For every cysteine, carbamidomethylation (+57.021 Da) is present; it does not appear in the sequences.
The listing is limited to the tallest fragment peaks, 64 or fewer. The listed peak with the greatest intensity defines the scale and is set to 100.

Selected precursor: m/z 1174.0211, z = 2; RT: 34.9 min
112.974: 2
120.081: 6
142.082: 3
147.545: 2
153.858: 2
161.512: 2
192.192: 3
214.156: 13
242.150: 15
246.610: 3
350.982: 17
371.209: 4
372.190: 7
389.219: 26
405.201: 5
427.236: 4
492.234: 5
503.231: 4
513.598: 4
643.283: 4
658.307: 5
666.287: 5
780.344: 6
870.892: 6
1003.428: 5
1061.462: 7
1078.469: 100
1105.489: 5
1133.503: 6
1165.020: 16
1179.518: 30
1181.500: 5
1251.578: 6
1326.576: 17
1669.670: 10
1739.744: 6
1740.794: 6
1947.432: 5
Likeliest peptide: QLFMSANNNFTPSNNSSSEEK as its M+1 isotope, 0.90
Modified residues: none; Protein: Cell growth regulator with RING finger domain protein 1 (CGRRF1, Q99675); Organism: Homo sapiens; Observed mass: 2346.028 Da (M+1 peak)
Labelled peaks: 120.081 = immonium F, 214.156 = a2, 242.150 = b2, 371.209 = b3-H2O, 372.190 = b3-NH3, 389.219 = b3, 405.201 = y3, 492.234 = y4, 503.231 = b4-NH3, 666.287 = y6, 780.344 = y7, 1003.428 = b9-NH3, 1078.469 = y10, 1165.020 = precursor-NH3++, 1179.518 = y11, 1326.576 = y12, 1739.744 = y16

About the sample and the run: The sample was taken from Homo sapiens. enzyme=trypsin. Method used for fragmentation: HCD.